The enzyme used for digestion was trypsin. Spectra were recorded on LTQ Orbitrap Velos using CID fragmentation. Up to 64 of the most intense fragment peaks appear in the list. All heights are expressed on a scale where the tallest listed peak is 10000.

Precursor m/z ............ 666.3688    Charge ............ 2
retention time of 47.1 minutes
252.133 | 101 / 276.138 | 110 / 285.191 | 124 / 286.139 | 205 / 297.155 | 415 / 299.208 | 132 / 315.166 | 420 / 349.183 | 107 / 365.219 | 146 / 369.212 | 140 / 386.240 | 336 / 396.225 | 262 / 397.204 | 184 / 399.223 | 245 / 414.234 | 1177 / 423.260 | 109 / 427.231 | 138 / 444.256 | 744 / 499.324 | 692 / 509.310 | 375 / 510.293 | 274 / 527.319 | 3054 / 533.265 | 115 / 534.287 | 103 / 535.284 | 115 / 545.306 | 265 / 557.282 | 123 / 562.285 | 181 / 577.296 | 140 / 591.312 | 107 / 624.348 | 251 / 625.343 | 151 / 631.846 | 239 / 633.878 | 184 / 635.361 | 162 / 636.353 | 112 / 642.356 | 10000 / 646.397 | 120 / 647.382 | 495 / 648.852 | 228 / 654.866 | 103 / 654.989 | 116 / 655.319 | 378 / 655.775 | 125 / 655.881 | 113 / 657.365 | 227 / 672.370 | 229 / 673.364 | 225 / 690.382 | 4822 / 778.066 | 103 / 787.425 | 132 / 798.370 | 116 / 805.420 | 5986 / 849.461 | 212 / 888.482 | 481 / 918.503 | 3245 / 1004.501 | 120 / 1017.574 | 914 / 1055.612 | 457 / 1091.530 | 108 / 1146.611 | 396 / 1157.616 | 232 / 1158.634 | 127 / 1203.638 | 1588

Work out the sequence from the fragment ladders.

The precursor m/z of 666.3688 at charge 2+ translates to a neutral mass of 1330.723 Da.

The y ions, taken from the C-terminus, build up from water plus a proton (19.018):
y? 444.256: +425.238 = an unassigned stretch
y? 545.306: +101.050 = T
y? 642.356: +97.050 = P
y? 805.420: +163.064 = Y
y? 918.503: +113.083 = L/I
y? 1017.574: +99.071 = V
y? 1146.611: +129.037 = possibly E
y? 1203.638: +57.027 = G
Delta (MH+ - last y): 128.09 = K

Reading the b ions from the N-terminus, with a proton (1.007) as the start:
b? 315.166: +314.159 = a gap (could be K + W, in either order)
b? 414.234: +99.068 = V
b? 527.319: +113.085 = L/I
b? 690.382: +163.063 = Y
b? 888.482: +198.100 = a gap (could be P + T, in either order)
b? 1157.616: +269.134 = an unassigned stretch
Spacing between the final b ion and MH+ minus water: 156.10 = R

Together the steps give KG(129.037 Da)VLYPT(269.134 Da)R, with each open stretch written as its mass. Mass does not tell L from I, so L stands for either.

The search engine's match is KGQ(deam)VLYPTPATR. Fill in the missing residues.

Gap 129.037 -> Q(deam) (129.043)
Gap 269.134 -> PAT (269.138)
Its calculated mass is 1330.725 Da, and the precursor gives 1330.723.

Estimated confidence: 99%
Assignments:
- y6, 642.356
- y7, 805.420
- b6, 690.382
- y8, 918.503
- b5, 527.319
- y11, 1203.638
- b4, 414.234
- y9, 1017.574
- y4, 444.256
- a5, 499.324
- b8, 888.482
- b3, 315.166
- b3-H2O, 297.155
- y10, 1146.611
- b5-H2O, 509.310
- a4, 386.240
- b5-NH3, 510.293
- y5, 545.306
- b4-H2O, 396.225
- y6-H2O, 624.348
- GQ(deam)VL internal, 399.223
- b11, 1157.616
- b6-H2O, 672.370
- parent-H2O²⁺, 657.365
- GQ(deam)V internal, 286.139
- b4-NH3, 397.204
- y4-NH3, 427.231